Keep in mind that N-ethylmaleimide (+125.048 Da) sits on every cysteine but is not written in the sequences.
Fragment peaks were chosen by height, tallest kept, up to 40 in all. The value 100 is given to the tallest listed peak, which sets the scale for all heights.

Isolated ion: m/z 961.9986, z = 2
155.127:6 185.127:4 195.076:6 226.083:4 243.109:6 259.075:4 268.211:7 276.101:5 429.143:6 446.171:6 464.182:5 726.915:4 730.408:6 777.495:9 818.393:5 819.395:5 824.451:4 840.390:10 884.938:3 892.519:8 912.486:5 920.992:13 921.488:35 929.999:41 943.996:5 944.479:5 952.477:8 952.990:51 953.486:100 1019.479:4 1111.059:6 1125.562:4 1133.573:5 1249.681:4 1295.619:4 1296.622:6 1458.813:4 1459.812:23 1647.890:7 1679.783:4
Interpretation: QM(+15.99)STPIELDDR(+10.01)ETLIK(+8.01), 0.90
Modifications: oxidation on M2, a heavy SILAC label on R11 and a heavy SILAC label on K16
Calculated monoisotopic mass: 1921.9786 Da
Cleavages seen: 7 of 15
Precursor neutral mass: 1921.983 Da
Peak identities: 155.127 y1, 259.075 b2-NH3, 268.211 y2, 276.101 b2, 446.171 b4-H2O, 464.182 b4, 730.408 y12++, 777.495 y6, 819.395 b14-H2O++, 824.451 y14++, 884.938 b15++, 892.519 y7, 929.999 parent-CH4SO++, 952.990 parent-H2O++, 953.486 parent-NH3++, 1249.681 y10, 1459.812 y12, 1647.890 y14

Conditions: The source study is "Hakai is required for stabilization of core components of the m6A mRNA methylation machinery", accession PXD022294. The sample was taken from Drosophila melanogaster. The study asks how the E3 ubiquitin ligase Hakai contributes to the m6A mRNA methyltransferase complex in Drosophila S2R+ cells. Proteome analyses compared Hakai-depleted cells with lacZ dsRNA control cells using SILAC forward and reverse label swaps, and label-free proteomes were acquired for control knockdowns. Sample details: strain: S2R+; material: cells; silac mix: Hakai knockdown (heavy) vs lacZ control knockdown (light), forward. Digested with trypsin. MS2 spectra: HCD, acquired on Q Exactive Plus.